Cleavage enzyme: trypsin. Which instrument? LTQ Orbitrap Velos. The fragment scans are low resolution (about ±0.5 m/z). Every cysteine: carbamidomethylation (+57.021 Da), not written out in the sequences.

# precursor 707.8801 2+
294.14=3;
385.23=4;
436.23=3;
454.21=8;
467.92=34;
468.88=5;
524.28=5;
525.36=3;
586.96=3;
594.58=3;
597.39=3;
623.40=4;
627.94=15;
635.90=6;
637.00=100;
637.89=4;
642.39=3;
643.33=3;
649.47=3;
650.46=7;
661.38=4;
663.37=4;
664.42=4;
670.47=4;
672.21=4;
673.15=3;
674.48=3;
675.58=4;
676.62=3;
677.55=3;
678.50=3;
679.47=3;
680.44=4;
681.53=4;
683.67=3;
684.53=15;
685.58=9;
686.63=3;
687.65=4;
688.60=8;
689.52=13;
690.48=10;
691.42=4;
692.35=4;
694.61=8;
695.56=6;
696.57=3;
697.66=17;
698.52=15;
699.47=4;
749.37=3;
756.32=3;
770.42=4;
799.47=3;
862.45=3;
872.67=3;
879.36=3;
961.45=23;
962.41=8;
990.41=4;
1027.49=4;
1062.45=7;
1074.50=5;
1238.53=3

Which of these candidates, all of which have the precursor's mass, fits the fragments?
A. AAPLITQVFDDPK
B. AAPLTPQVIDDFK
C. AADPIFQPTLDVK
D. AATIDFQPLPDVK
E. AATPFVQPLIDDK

The peptide is AAPLTPQVIDDFK (B). The matched b and y ions number 4 for A, 8 for B, 3 for C, 2 for D and 4 for E.

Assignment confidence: confident, 98%
Peak annotations: 294.14: y_2, 436.23: b_5-H2O, 454.21: b_5, 524.28: y_4, 627.94: y_11-H2O^2, 637.00: y_11^2 or y_5, 661.38: b_7-H2O, 679.47: b_7, 961.45: y_8, 962.41: y_8+i, 1062.45: y_9